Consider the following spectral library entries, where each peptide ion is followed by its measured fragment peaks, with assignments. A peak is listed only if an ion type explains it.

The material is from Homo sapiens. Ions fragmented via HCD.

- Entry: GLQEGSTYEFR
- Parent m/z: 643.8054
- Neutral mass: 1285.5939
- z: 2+
120.081; 13 Imm-F,
136.075; 12 Imm-Y,
143.118; 73 a2,
158.092; 5 y1-NH3,
171.113; 24 b2,
175.119; 37 y1,
187.071; 6 internal EG,
240.098; 9 internal QE-H2O,
242.150; 10 internal LQ,
258.107; 12 internal QE,
277.118; 5 internal EF,
299.171; 14 b3,
305.160; 11 y2-NH3,
322.188; 27 y2,
451.229; 14 y3,
549.746; 42 y9-H2O++,
614.292; 21 y4,
715.341; 26 y5,
802.374; 24 y6,
841.386; 11 y7-H2O,
859.393; 100 y7,
970.424; 11 y8-H2O,
988.437; 82 y8,
1098.477; 7 y9-H2O,
1099.470; 23 y9-NH3,
1116.492; 28 y9,
1212.548; 5 y10-NH3
How sure: 0.99